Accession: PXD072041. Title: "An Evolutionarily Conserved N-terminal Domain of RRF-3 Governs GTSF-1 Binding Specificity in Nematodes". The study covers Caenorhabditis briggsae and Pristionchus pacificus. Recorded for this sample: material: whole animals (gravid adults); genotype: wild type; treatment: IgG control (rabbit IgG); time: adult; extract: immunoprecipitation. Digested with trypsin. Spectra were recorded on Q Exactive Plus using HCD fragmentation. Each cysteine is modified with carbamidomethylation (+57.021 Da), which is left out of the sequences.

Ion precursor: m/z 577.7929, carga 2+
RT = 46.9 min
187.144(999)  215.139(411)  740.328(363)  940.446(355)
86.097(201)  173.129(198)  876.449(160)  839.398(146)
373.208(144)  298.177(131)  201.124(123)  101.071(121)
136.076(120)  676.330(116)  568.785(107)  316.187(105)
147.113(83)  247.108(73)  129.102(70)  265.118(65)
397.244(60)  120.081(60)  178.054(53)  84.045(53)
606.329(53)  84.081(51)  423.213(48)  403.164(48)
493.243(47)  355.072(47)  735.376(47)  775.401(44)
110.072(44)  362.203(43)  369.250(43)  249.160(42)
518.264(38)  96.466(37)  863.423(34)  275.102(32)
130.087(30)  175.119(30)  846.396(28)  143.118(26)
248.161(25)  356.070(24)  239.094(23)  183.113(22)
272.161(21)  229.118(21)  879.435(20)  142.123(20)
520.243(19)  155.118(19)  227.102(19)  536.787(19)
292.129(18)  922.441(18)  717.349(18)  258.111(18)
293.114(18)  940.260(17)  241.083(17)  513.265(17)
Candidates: {"TLTVYGM(ox)PEK": "99%"}
Modified residues: oxidation on M7; Monoisotopic mass: 1153.5689 Da; Precursor mass error: +2.0 ppm; Backbone bonds with an ion: 7 of 9; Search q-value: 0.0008; Species: Pristionchus pacificus
Peak identities:
mz,ion
187.144,a2
215.139,b2
740.328,y6
940.446,y8
86.097,immonium L/I
173.129,internal TV-28
876.449,y8-64
839.398,y7
373.208,y3
298.177,b3-18
201.124,internal TV
136.076,immonium Y
676.330,y6-64
568.785,precursor-18^2
316.187,b3
147.113,y1
129.102,y1-18
397.244,b4-18
84.045,immonium E-18
84.081,immonium K-17
775.401,y7-64
518.264,y9-18^2
130.087,y1-17
183.113,internal TV-18
879.435,b8
520.243,y4
227.102,internal PE
922.441,y8-18
513.265,y5-64
Probable co-eluting peptide: EYQELMNTK (2+, m/z 578.27): y2 248.161, b2 293.114, y3 362.203, y4 493.243, y5 606.329, y6 735.376